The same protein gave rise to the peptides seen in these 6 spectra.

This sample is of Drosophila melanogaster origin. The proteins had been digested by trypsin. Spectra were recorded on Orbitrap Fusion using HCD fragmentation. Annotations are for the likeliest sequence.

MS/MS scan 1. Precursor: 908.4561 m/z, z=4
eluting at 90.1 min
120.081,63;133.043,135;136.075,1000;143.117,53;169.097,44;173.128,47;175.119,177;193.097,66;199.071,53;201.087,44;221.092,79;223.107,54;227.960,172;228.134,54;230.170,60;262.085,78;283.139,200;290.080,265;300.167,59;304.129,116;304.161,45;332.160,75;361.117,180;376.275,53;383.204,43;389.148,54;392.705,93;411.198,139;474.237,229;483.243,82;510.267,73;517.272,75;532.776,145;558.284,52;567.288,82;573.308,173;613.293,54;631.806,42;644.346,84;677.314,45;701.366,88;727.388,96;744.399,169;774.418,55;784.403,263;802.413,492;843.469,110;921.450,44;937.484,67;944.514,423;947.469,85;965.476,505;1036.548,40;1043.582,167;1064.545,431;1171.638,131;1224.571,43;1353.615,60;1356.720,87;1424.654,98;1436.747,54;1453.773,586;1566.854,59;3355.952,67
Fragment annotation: 175.12 is y1; 304.16 is y2; 517.27 is y4; 744.40 is y6; 843.47 is y7; 944.51 is y8; 1043.58 is y9; 1171.64 is y10; 1356.72 is y12; 1453.77 is y13; 727.39 is y13++; 1566.85 is y14; 573.31 is b3; 644.35 is b4; 701.37 is b5; 802.41 is b6; 965.48 is b7; 1064.55 is b8; 1224.57 is b9; 1353.62 is b10; 1424.65 is b11; 1436.75 is y13-NH3; 784.40 is b6-H2O; 947.47 is b7-H2O; 774.42 is a6; 937.48 is a7; 1036.55 is a8; 193.10 is int(GY-CO); 201.09 is int(EA); 221.09 is int(GY); 228.13 is int(QV); 262.09 is int(C[Carbamidomethyl]E-CO); 283.14 is int(PGQ); 290.08 is int(C[Carbamidomethyl]E); 361.12 is int(C[Carbamidomethyl]EA); 389.15 is int(VC[Carbamidomethyl]E); 411.20 is int(PGQQ); 510.27 is int(PGQQV); 133.04 is immonium C(cam); 136.08 is immonium Y; 230.17 is cleaved tag
Leading candidate: [TMT6plex]-VEDAGTYVC[Carbamidomethyl]EAVGYASYIPGQQVTVNLNVER (0.99)

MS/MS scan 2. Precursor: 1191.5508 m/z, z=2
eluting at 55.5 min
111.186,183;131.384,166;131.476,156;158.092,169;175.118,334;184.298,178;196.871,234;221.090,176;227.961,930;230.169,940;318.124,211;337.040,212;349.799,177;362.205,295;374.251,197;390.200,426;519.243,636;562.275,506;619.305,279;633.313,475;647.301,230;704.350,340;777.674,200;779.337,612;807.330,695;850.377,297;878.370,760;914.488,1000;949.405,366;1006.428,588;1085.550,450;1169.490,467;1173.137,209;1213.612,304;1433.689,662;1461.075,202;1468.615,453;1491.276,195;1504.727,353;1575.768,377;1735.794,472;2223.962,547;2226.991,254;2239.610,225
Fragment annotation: 175.12 is y1; 562.28 is y5; 633.31 is y6; 704.35 is y7; 914.49 is y9; 1085.55 is y11; 1213.61 is y12; 1433.69 is y14; 1504.73 is y15; 1575.77 is y16; 1735.79 is y17; 390.20 is b1; 519.24 is b2; 647.30 is b3; 807.33 is b4; 878.37 is b5; 949.41 is b6; 1006.43 is b7; 1169.49 is b8; 1468.62 is b11; 158.09 is y1-NH3; 318.12 is y2-NH3; 362.21 is a1; 619.31 is a3; 779.34 is a4; 850.38 is a5; 221.09 is int(GY); 230.17 is cleaved tag
Leading candidate: [TMT6plex]-C[Carbamidomethyl]EQC[Carbamidomethyl]AAGYQGNPLAAGGIC[Carbamidomethyl]R (0.99)

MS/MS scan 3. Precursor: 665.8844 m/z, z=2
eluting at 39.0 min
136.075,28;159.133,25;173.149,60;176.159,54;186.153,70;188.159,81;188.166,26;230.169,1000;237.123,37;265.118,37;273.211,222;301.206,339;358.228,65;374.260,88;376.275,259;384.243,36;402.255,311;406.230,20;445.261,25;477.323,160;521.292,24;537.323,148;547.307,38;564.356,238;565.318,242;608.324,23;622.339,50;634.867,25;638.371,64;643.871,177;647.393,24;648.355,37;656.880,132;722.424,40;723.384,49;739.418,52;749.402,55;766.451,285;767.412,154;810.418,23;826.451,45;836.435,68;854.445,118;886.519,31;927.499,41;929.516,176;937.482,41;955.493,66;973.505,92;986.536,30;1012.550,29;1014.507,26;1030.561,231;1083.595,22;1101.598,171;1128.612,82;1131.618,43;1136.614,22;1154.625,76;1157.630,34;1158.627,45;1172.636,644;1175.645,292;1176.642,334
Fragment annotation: 376.28 is y1; 477.32 is y2; 564.36 is y3; 766.45 is y5; 929.52 is y6; 1030.56 is y7; 301.21 is b1; 402.26 is b2; 565.32 is b3; 767.41 is b5; 854.45 is b6; 955.49 is b7; 647.39 is y4-H2O; 1012.55 is y7-H2O; 384.24 is b2-H2O; 547.31 is b3-H2O; 648.36 is b4-H2O; 749.40 is b5-H2O; 836.44 is b6-H2O; 937.48 is b7-H2O; 273.21 is a1; 374.26 is a2; 537.32 is a3; 739.42 is a5; 826.45 is a6; 927.50 is a7; 656.88 is precursor-H2O++; 237.12 is int(TY-CO); 265.12 is int(TY); 136.08 is immonium Y; 230.17 is cleaved tag
Leading candidate: [TMT6plex]-ATYTTSTK[TMT6plex] (0.99)

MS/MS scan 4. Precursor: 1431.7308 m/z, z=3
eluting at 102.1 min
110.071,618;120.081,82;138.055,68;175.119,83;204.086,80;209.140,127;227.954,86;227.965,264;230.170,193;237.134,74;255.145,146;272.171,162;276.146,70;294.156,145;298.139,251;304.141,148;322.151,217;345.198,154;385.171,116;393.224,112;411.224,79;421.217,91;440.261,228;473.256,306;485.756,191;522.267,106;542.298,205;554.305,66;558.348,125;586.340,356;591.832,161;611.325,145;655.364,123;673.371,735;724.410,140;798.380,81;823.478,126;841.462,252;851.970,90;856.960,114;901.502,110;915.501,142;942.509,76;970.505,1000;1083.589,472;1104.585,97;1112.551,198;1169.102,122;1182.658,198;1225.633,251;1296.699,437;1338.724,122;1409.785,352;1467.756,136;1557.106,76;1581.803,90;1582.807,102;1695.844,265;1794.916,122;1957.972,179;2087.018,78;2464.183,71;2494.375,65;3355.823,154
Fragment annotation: 175.12 is y1; 272.17 is y2; 440.26 is y4; 554.31 is y5; 611.33 is y6; 724.41 is y7; 823.48 is y8; 1112.55 is y10; 1225.63 is y11; 1338.72 is y12; 1467.76 is y13; 1581.80 is y14; 1695.84 is y15; 1794.92 is y16; 1957.97 is y17; 2087.02 is y18; 2464.18 is y21; 345.20 is b1; 473.26 is b2; 586.34 is b3; 673.37 is b4; 841.46 is b6; 970.51 is b7; 1083.59 is b8; 1182.66 is b9; 1296.70 is b10; 1409.79 is b11; 915.50 is b15++; 255.15 is y2-NH3; 655.36 is b4-H2O; 856.96 is b14-H2O++; 1582.81 is b26-NH3++; 558.35 is a3; 942.51 is a7; 209.14 is int(HV-CO); 237.13 is int(HV); 298.14 is int(PAE); 304.14 is int(PSH-H2O); 322.15 is int(PSH); 385.17 is int(SPAE); 411.22 is int(PAEI); 421.22 is int(PSHV); 522.27 is int(PSHVT); 110.07 is immonium H; 120.08 is immonium F; 230.17 is cleaved tag
Leading candidate: [TMT6plex]-DQLSPAEIVNLPSHVTFEEYVNNEIIC[Carbamidomethyl]EVLGNPAPR (0.99)

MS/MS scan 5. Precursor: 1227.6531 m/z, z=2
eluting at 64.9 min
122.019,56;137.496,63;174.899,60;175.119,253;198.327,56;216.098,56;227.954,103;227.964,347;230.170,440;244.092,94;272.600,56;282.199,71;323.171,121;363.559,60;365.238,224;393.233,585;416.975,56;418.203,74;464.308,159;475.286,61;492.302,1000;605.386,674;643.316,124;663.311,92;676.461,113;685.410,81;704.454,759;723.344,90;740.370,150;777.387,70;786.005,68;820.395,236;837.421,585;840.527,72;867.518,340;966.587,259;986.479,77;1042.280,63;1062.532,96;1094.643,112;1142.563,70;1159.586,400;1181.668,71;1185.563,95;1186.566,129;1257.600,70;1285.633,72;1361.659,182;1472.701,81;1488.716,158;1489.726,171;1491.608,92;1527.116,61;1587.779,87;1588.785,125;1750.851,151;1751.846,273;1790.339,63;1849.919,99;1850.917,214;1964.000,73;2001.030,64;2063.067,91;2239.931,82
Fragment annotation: 175.12 is y1; 418.20 is y3; 643.32 is y5; 740.37 is y6; 837.42 is y7; 1062.53 is y9; 1159.59 is y10; 1488.72 is y13; 1587.78 is y14; 1750.85 is y15; 1849.92 is y16; 393.23 is b1; 492.30 is b2; 605.39 is b3; 704.45 is b4; 867.52 is b5; 966.59 is b6; 1094.64 is b7; 1181.67 is b8; 723.34 is y6-NH3; 820.40 is y7-NH3; 1142.56 is y10-NH3; 365.24 is a1; 464.31 is a2; 676.46 is a4; 216.10 is int(QS); 244.09 is int(QD); 323.17 is int(PPQ); 663.31 is int(PPPQQD); 230.17 is cleaved tag; 1489.73 is y13 isotope; 1588.79 is y14 isotope; 1751.85 is y15 isotope; 1850.92 is y16 isotope
Leading candidate: [TMT6plex]-YVIVYVQSNPPQPPPQQDR (0.99)

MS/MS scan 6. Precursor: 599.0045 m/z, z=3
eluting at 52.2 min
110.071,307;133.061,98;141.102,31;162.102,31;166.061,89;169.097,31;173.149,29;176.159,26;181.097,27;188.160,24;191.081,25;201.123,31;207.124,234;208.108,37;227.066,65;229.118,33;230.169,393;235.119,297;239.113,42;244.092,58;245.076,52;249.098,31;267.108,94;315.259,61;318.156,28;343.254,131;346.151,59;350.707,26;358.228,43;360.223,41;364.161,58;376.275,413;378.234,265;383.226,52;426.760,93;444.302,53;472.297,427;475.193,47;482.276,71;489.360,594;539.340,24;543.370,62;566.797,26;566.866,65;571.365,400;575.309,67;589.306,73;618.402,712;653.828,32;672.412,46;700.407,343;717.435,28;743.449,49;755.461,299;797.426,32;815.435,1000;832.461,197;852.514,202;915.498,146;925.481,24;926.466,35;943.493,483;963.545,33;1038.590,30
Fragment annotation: 376.28 is y1; 489.36 is y2; 618.40 is y3; 755.46 is y4; 378.23 is y4++; 852.51 is y5; 426.76 is y5++; 343.25 is b1; 472.30 is b2; 571.37 is b3; 700.41 is b4; 815.44 is b5; 943.49 is b6; 589.31 is b8++; 653.83 is b9++; 963.55 is y6-NH3; 482.28 is y6-NH3++; 797.43 is b5-H2O; 925.48 is b6-H2O; 926.47 is b6-NH3; 315.26 is a1; 444.30 is a2; 543.37 is a3; 672.41 is a4; 915.50 is a6; 201.12 is int(EV-CO); 207.12 is int(PH-CO); 227.07 is int(ED-H2O); 229.12 is int(EV); 235.12 is int(PH); 239.11 is int(HE-CO); 244.09 is int(DQ); 245.08 is int(ED); 249.10 is int(HE-H2O); 267.11 is int(HE); 346.15 is int(PHE-H2O); 364.16 is int(PHE); 110.07 is immonium H; 230.17 is cleaved tag
Leading candidate: [TMT6plex]-LEVEDQPHELK[TMT6plex] (0.99)

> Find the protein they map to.
Terribly reduced optic lobes, isoform BD (trol, A0ACD4DAU3).